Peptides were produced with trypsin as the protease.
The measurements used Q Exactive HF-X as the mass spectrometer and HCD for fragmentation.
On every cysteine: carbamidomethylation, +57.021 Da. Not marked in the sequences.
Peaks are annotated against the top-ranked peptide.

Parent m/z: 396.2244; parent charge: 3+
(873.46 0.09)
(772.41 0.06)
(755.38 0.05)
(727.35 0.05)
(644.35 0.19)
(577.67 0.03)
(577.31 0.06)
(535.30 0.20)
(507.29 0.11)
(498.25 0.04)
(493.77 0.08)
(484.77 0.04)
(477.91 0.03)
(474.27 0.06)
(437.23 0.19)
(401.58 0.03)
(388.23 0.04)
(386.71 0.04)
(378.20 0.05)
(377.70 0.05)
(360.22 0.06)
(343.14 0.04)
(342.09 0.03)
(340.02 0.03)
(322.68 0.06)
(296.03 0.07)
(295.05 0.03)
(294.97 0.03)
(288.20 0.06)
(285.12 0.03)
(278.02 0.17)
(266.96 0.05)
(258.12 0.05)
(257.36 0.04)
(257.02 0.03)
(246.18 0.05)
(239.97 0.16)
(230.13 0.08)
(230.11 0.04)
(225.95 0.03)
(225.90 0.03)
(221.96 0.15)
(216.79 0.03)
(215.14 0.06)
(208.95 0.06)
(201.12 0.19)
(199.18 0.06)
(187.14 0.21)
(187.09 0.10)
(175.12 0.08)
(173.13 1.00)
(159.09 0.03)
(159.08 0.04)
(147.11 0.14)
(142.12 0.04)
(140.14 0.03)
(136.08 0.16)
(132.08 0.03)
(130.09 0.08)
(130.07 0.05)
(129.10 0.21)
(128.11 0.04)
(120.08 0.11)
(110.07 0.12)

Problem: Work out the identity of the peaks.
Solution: y1+ +K 147.11; y2+ +V 246.18; y3+ +N 360.22; y4+ +F 507.29; y5+ +H 644.35; y5++ 322.68; y6+ +Q 772.41; y6++ 386.71; y7+ +T 873.46; y7++ 437.23; y8++ +I 493.77; b2+ +SL 201.12; y1-H2O+ 129.10; y1-NH3+ 130.09; y6-NH3+ 755.38; y6-NH3++ 378.20; y8-H2O++ 484.77; a2+ 173.13; internal IT-CO 187.14; internal IT 215.14; internal TQ 230.11; internal HFNV 498.25; imm(H) 110.07; imm(F) 120.08

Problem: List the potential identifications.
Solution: SLITQHFNVK
Certainty: firm

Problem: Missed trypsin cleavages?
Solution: None present.

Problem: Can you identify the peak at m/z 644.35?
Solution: m/z 644.35 is assigned as y5+, that is, the last 5 residues (HFNVK), charge 1+.